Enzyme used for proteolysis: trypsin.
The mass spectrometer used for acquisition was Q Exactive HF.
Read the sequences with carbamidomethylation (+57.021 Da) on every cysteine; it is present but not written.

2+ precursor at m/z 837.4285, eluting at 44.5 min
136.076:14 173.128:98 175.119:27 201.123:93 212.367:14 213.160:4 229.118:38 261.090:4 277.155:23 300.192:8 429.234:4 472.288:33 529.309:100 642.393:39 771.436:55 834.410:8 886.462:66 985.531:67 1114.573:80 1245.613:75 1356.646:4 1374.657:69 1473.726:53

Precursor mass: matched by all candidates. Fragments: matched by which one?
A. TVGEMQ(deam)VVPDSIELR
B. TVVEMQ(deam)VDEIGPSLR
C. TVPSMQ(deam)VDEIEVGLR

Option: B; peptide: TVVEMQ(deam)VDEIGPSLR. b and y ion matches: 3 for A, 14 for B and 3 for C.

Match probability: 99%
Ions assigned: 529.309 y5; 173.128 a2; 201.123 b2; 1114.573 y10; 1245.613 y11; 1374.657 y12; 985.531 y9; 886.462 y8; 771.436 y7; 1473.726 y13; 642.393 y6; 229.118 VE internal; 472.288 y4; 175.119 y1; 300.192 b3; 261.090 EM internal; 1356.646 y12-H2O; 429.234 b4